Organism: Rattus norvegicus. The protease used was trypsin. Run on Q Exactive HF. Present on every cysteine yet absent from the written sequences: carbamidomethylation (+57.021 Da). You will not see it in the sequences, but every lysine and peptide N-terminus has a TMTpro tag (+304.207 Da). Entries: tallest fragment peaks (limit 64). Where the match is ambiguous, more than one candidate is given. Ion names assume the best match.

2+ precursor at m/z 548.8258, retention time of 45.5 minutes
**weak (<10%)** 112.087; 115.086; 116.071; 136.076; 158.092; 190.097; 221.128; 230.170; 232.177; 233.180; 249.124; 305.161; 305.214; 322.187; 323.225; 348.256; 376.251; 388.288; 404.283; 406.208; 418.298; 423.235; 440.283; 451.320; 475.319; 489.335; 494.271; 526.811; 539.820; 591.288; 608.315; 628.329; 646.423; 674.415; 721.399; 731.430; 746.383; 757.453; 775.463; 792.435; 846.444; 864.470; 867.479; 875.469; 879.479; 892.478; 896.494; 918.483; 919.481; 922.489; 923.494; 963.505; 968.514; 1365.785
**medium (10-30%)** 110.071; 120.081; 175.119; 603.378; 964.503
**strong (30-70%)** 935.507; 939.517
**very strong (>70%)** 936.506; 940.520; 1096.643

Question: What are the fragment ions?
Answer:
* 175.119 = y1
* 322.187 = y2
* 423.235 = y3
* 494.271 = y4
* 608.315 = y5
* 721.399 = y6
* 376.251 = b1
* 489.335 = b2
* 603.378 = b3
* 674.415 = b4
* 775.463 = b5
* 158.092 = y1-NH3
* 305.161 = y2-NH3
* 406.208 = y3-NH3
* 591.288 = y5-NH3
* 757.453 = b5-H2O
* 348.256 = a1
* 646.423 = a4
* 539.820 = precursor-H2O(2+)
* 1096.643 = precursor
* 112.087 = Imm-R-NH3
* 120.081 = Imm-F
* 305.214 = cleaved tag

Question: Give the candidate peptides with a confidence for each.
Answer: ALNATFR
Match confidence: very high

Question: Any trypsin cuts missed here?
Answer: Missed sites: 0.

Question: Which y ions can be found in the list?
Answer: y1, y2, y3, y4, y5 and y6.

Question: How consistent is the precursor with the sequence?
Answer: m/z (calc) = 548.8253; error = +0.8 ppm.

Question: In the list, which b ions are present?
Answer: b1, b2, b3, b4 and b5.